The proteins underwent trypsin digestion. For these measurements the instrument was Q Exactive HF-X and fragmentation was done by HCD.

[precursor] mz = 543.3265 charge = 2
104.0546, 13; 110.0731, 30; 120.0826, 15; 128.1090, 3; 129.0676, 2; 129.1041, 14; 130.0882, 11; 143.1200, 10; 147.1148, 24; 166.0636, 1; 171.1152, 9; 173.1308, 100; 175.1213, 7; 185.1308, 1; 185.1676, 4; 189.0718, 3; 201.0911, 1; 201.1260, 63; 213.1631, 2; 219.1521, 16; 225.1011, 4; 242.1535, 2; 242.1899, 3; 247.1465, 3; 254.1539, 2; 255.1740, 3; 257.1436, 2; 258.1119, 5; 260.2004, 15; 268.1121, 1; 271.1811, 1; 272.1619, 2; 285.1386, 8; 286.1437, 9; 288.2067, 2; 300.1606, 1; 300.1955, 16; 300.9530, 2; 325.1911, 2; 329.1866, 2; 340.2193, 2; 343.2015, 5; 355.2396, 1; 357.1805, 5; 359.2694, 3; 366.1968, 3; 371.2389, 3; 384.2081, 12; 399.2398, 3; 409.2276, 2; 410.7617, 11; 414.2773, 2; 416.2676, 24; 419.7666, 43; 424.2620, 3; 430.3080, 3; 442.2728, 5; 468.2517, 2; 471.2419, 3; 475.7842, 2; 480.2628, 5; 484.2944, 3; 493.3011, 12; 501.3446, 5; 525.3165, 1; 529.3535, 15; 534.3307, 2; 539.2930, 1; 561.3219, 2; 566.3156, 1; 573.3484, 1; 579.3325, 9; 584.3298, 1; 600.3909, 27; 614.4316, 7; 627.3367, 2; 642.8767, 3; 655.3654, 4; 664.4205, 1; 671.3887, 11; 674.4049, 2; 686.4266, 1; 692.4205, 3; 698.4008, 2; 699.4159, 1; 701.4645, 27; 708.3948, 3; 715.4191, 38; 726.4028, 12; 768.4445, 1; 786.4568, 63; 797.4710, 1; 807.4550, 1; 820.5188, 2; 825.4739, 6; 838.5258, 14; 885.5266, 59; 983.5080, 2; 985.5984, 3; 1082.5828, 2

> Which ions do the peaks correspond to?
* 175.1213 = y1
* 288.2067 = y2
* 416.2676 = y4
* 529.3535 = y5
* 600.3909 = y6
* 715.4191 = y7
* 786.4568 = y8
* 885.5266 = y9
* 201.1260 = b2
* 300.1955 = b3
* 271.1811 = y2-NH3
* 399.2398 = y4-NH3
* 768.4445 = y8-H2O
* 468.2517 = b5-H2O
* 539.2930 = b6-H2O
* 173.1308 = a2
* 129.0676 = GA internal
* 143.1200 = VA-CO internal
* 171.1152 = VA internal
* 185.1308 = AL internal
* 185.1676 = IV-CO internal
* 213.1631 = IV internal
* 242.1535 = ALG internal
* 258.1119 = ADA internal
* 286.1437 = VAD internal
* 300.1606 = DAL internal
* 355.2396 = LGAL internal
* 357.1805 = VADA internal

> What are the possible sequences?
SIVADALGALR (confidence 0.99)

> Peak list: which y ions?
y1, y2, y4, y5, y6, y7, y8 and y9.